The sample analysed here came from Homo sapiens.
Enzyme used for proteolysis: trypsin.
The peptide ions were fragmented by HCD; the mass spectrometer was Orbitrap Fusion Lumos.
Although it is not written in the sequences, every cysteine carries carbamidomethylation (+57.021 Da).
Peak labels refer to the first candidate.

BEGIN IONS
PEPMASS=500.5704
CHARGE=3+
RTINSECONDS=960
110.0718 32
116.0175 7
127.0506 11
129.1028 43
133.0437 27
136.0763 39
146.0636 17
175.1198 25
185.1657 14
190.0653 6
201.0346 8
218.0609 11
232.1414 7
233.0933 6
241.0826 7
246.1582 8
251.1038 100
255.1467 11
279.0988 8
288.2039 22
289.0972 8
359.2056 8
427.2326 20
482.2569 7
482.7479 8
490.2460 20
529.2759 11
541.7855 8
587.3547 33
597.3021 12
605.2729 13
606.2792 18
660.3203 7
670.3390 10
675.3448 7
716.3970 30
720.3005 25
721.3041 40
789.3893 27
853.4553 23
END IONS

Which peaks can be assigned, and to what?
110.0718 (Imm-H), 133.0437 (a1), 175.1198 (y1), 190.0653 (a2), 218.0609 (b2), 288.2039 (y2), 289.0972 (b3), 427.2326 (y7(2+)), 482.2569 (y8-18(2+)), 482.7479 (y8-17(2+)), 541.7855 (y9(2+)), 587.3547 (y5), 597.3021 (y10-18(2+)), 670.3390 (y12(2+)), 716.3970 (y6), 853.4553 (y7)

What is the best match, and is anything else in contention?
CGAETQHEGLELR
Confidence: near certain
Not ruled out: nothing close
Another precursor seems to contribute: DYDDMSPR, 2+, precursor 499.70. Ions: 279.0988 (b2), 359.2056 (y3), 490.2460 (y4), 605.2729 (y5), 720.3005 (y6)